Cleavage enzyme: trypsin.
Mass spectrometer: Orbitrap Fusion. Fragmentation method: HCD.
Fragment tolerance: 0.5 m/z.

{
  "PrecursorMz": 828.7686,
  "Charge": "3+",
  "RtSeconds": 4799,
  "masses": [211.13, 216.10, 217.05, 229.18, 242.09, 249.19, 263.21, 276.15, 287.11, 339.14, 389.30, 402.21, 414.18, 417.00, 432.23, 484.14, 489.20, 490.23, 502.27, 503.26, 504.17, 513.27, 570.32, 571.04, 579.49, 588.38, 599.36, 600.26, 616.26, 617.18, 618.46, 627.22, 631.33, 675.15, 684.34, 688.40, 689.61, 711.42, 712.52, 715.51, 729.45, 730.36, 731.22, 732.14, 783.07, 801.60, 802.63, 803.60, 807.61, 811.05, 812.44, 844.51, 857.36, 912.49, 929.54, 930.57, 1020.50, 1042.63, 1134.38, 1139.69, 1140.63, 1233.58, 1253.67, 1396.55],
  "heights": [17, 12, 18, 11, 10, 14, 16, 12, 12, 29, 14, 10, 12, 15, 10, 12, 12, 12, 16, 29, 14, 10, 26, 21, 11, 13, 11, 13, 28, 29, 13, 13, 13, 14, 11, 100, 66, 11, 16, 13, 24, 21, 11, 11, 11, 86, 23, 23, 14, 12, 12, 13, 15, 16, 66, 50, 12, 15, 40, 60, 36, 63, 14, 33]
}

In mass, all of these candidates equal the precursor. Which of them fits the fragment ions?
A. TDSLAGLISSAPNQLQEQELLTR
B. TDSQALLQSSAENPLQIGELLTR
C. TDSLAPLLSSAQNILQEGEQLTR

Pick B, TDSQALLQSSAENPLQIGELLTR.

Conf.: almost certain
Fragment annotation: 217.05 (b2), 276.15 (y2), 389.30 (y3), 414.18 (b4-H2O), 432.23 (b4), 502.27 (y4), 503.26 (b5), 570.32 (y10 2+), 616.26 (b6), 627.22 (y11 2+), 631.33 (y5), 688.40 (y6), 711.42 (b7-H2O), 729.45 (b7), 801.60 (y7), 802.63 (y7 M+1), 857.36 (b8), 912.49 (y8-NH3), 929.54 (y8), 930.57 (y8 M+1), 1042.63 (y9), 1134.38 (y21 2+), 1139.69 (y10), 1140.63 (y10 M+1), 1253.67 (y11)